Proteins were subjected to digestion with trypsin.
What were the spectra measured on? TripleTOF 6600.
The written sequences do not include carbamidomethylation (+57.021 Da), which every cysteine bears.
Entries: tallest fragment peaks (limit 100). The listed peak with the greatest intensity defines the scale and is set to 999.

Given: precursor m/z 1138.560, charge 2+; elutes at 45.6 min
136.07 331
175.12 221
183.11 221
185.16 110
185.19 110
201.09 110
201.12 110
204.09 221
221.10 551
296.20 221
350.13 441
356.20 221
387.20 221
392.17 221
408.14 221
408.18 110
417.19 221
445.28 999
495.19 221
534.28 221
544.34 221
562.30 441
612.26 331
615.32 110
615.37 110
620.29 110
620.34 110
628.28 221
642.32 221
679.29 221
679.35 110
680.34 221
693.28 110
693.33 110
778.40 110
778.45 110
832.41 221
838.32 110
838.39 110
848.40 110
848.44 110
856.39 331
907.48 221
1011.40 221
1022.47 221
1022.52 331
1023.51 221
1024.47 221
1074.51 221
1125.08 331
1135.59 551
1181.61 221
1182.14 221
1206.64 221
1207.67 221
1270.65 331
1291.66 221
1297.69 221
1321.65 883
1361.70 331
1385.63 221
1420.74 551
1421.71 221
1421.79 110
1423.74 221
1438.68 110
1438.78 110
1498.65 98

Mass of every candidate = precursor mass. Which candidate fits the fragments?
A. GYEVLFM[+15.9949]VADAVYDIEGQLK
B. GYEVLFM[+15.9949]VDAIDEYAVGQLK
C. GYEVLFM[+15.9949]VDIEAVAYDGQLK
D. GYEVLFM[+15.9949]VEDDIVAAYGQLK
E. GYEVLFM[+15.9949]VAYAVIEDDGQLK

Best fit: B

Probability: 99%
Annotation:
imm. Y: 136.07
b2: 221.10
b3: 350.13
int DEY: 408.14
y4: 445.28
y5: 544.34
b5: 562.30
y6: 615.37
y7: 778.45
b7-H2O: 838.39
b7: 856.39
y8: 907.48
y9: 1022.52
y10: 1135.59
y11: 1206.64
y12: 1321.65
y13: 1420.74
b13: 1498.65